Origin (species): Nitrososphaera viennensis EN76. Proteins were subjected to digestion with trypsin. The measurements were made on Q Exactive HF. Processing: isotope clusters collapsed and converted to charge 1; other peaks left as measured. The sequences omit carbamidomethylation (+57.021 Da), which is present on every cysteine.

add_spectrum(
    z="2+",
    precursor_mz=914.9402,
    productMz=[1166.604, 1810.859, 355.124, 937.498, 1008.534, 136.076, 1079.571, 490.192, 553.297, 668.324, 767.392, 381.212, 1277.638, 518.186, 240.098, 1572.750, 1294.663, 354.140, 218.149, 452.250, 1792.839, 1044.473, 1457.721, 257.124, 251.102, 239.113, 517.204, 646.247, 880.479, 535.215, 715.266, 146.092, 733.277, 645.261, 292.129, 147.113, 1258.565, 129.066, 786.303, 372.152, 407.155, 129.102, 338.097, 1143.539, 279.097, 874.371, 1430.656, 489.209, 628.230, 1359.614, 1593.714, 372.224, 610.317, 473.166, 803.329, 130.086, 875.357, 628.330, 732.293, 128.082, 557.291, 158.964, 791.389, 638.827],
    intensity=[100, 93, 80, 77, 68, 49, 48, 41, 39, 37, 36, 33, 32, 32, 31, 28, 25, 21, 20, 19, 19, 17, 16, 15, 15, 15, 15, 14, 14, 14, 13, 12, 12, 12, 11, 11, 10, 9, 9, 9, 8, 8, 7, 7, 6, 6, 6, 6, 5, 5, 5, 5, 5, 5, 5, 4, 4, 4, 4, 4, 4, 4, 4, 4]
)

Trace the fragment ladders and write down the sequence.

The precursor at m/z 914.9402 with charge 2+ has a neutral mass of 1827.866 Da.

The y ladder begins at 19.018 (water plus a proton) and is read from the C-terminus:
y1 147.113: +128.095 = K
y2 218.149: +71.036 = A
y3 381.212: +163.063 = Y
y4 452.250: +71.038 = A
y5 553.297: +101.047 = T
y6 668.324: +115.027 = D
y7 767.392: +99.068 = V
y8 880.479: +113.087 = L/I
y9 937.498: +57.019 = G
y10 1008.534: +71.036 = A
y11 1079.571: +71.037 = A
y12 1166.604: +87.033 = S
y13 1294.663: +128.059 = Q
y14 1457.721: +163.058 = Y
y15 1572.750: +115.029 = D
MH+ exceeds the last y ion by 256.12, corresponding to maybe Q + Q

b ions in order from the N-terminus, measured from a proton (1.007):
b2 257.124: +256.117 = maybe Q + Q
b3 372.152: +115.028 = D
b4 535.215: +163.063 = Y

These singly charged ions give only part of the sequence: <gap 256.117>DYQSAAGLVDTAYAK. I and L are not distinguished.

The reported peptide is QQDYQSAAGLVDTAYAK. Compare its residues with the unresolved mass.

256.117 Da is QQ, whose residues add up to 256.117.
Whole peptide: calculated 1827.864 Da, measured 1827.866.

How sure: 0.99
Annotation: 147.113 = y_1 | 218.149 = y_2 | 381.212 = y_3 | 452.250 = y_4 | 553.297 = y_5 | 668.324 = y_6 | 767.392 = y_7 | 880.479 = y_8 | 937.498 = y_9 | 1008.534 = y_10 | 1079.571 = y_11 | 1166.604 = y_12 | 1294.663 = y_13 | 1457.721 = y_14 | 1572.750 = y_15 | 257.124 = b_2 | 372.152 = b_3 | 535.215 = b_4 | 129.102 = y_1-H2O | 130.086 = y_1-NH3 | 1277.638 = y_13-NH3 | 638.827 = y_13-H2O(2+) | 239.113 = b_2-H2O | 240.098 = b_2-NH3 | 354.140 = b_3-H2O | 355.124 = b_3-NH3 | 517.204 = b_4-H2O | 518.186 = b_4-NH3 | 645.261 = b_5-H2O | 646.247 = b_5-NH3 | 732.293 = b_6-H2O | 733.277 = b_6-NH3 | 803.329 = b_7-H2O | 874.371 = b_8-H2O | 875.357 = b_8-NH3 | 1044.473 = b_10-H2O | 1143.539 = b_11-H2O | 1258.565 = b_12-H2O | 1359.614 = b_13-H2O | 1430.656 = b_14-H2O | 1593.714 = b_15-H2O | 129.066 = AG internal | 251.102 = DY-CO internal | 279.097 = DY internal | 292.129 = YQ internal | 407.155 = QDY internal | 136.076 = Y immonium